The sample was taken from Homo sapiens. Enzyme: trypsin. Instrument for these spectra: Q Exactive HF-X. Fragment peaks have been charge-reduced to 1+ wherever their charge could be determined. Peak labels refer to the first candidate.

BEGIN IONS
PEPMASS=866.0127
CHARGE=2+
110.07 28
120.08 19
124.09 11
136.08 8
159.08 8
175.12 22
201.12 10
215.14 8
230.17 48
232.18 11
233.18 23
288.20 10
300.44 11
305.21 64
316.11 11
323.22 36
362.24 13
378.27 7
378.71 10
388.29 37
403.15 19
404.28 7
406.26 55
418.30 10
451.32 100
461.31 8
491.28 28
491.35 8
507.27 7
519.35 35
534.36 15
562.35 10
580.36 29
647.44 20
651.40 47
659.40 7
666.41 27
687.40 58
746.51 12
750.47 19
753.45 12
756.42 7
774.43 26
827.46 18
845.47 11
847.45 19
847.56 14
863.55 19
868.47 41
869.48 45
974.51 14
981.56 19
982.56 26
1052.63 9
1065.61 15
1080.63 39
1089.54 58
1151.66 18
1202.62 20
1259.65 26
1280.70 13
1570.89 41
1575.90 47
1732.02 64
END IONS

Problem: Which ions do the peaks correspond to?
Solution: y1 at 451.32, y2 at 580.36, y3 at 651.40, y4 at 750.47, y5 at 863.55, b4 at 753.45, b5 at 868.47, b6 at 981.56, b7 at 1080.63, b8 at 1151.66, b9 at 1280.70, y2-H2O at 562.35, a7 at 1052.63, Imm-F at 120.08, cleaved tag at 305.21, b5 M+1 at 869.48

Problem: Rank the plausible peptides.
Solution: (+304.21)-SLFTDLVAEK(+304.21)
Confidence in the match: almost certain, 98%
Other possibilities: n/a

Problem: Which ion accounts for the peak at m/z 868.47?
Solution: m/z 868.47 corresponds to b5, i.e. the first 5 residues (SLFTD), charge 1+.

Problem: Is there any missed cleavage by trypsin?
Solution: No site was missed.

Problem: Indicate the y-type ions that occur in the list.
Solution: y1, y2, y3, y4 and y5.

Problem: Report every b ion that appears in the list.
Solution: b4, b5, b6, b7, b8 and b9.